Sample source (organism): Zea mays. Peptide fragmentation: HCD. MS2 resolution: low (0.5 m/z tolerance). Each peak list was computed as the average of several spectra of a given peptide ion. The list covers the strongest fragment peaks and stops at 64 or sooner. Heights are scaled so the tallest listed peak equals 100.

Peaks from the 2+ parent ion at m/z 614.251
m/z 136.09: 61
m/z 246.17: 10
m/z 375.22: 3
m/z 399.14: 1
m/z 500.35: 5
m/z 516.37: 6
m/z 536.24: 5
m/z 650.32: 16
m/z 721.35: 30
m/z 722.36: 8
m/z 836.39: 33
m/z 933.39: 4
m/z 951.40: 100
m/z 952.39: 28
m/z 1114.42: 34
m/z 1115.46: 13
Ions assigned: y2 +AR (246.17), y3 +E (375.22), y5 +DC[Carbamidomethyl] (650.32), y6 +A (721.35), y7 +D (836.39), y8 +D (951.40), y9 +Y (1114.42), y8-H2O (933.39), Imm-Y (136.09), y6 M+1 (722.36), y8 M+1 (952.39), y9 M+1 (1115.46)
Shortlist:
#1 IYDDADC[Carbamidomethyl]EAR (confident)
Chemical formula: C49H74N14O21S
Matched intensity: 95%
Order not shown by the fragments: D6-C7, A9-R10